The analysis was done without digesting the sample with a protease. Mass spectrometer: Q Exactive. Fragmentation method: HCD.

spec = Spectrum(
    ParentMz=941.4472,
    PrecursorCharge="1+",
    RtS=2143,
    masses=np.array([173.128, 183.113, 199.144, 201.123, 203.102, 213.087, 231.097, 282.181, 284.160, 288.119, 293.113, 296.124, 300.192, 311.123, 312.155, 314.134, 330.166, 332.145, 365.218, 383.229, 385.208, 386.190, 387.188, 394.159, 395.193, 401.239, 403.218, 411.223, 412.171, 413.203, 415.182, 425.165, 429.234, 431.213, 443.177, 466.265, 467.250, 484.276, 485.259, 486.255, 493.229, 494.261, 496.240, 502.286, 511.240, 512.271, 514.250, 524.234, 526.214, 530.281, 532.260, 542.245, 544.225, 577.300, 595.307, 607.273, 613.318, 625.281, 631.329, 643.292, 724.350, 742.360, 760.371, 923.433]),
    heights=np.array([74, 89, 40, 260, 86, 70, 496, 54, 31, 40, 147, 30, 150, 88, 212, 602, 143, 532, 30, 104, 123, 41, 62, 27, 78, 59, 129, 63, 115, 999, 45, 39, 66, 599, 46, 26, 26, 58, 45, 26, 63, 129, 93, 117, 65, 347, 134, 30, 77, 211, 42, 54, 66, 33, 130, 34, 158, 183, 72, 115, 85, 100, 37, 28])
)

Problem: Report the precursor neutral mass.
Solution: By the relation M = (m/z − 1.00728) × 1, M is 940.440 Da.

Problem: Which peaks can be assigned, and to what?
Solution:
311.123,y2+
412.171,y3+
511.240,y4+
231.097,b2+
332.145,b3+
431.213,b4+
530.281,b5+
631.329,b6+
760.371,b7+
293.113,y2-H2O+
394.159,y3-H2O+
493.229,y4-H2O+
413.203,b4-H2O+
512.271,b5-H2O+
613.318,b6-H2O+
742.360,b7-H2O+
203.102,a2+
403.218,a4+
502.286,a5+
923.433,precursor-H2O+
173.128,internal-TV-CO
183.113,internal-TV-H2O
199.144,internal-VV
201.123,internal-TV
282.181,internal-TVV-H2O
300.192,internal-TVV
312.155,internal-ETV-H2O
330.166,internal-ETV
401.239,internal-TVVT
429.234,internal-ETVV

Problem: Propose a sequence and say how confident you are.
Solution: TETVVTEY
Reliability: almost certain, 99%
Runners-up: -

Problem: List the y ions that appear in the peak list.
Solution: y2, y3 and y4.

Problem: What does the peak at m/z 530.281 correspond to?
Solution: m/z 530.281, ion b5+, the first 5 residues (TETVV), charge 1+.

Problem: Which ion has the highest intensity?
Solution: m/z 413.203 is labelled b4-H2O+, which refers to the first 4 residues (TETV), charge 1+ after loss of water.

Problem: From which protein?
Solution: Eukaryotic translation initiation factor 4 gamma 2 (EIF4G2, P78344), residues 548 to 555.